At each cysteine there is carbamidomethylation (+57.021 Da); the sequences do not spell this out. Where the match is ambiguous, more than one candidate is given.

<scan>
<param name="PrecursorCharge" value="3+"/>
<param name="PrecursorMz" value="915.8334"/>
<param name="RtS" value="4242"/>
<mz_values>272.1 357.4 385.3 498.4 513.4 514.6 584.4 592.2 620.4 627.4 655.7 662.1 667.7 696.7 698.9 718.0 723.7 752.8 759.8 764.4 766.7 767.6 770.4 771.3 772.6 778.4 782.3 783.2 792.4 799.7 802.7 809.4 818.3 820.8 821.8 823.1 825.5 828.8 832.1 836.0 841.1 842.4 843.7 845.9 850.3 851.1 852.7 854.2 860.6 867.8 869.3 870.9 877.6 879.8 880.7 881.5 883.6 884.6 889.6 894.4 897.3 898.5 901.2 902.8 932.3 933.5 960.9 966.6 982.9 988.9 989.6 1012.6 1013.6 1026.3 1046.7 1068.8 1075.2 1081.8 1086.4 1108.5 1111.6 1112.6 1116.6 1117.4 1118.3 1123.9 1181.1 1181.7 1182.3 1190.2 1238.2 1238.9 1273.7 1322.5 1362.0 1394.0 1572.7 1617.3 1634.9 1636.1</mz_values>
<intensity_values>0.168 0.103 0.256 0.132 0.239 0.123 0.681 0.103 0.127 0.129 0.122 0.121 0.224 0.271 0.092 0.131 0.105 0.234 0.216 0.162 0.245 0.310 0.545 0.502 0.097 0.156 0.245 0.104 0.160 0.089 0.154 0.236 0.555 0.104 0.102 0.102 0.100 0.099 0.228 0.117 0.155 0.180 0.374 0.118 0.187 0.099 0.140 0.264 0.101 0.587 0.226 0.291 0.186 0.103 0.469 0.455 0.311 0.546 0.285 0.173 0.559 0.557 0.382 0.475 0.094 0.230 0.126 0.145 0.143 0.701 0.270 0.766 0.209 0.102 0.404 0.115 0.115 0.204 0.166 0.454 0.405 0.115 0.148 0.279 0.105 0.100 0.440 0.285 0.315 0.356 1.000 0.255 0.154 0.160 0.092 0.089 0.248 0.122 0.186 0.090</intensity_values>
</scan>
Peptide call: VTPADITENPKNIQIVELDAAQLPR
Posterior probability: 99%
Mods: none
Formula: C120H201N33O40
Theoretical neutral mass: 2744.4709 Da
Precursor mass error: +2.7 ppm
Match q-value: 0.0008
Observed mass: 2744.478 Da
Residues the ladder does not order: V1-I6, T7-N9, P10-I15, D19-A20, P24-R25
Explained peaks: 272.1 is y2+, 385.3 is y3+, 513.4 is y4+, 584.4 is y5+, 770.4 is y7+, 818.3 is b15++, 867.8 is b16++, 883.6 is y8+, 902.8 is y16++, 932.3 is b17++, 988.9 is b18++, 1012.6 is y9+, 1013.6 is y9+ isotope, 1075.2 is y19++, 1081.8 is b20++, 1111.6 is y10+, 1112.6 is y10+ isotope, 1117.4 is b21++, 1181.1 is b22++, 1634.9 is b15+, 1636.1 is b15+ isotope

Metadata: Proteolytic enzyme: trypsin. Source instrument: LTQ Orbitrap Elite. The fragment scans are low resolution (about ±0.5 m/z).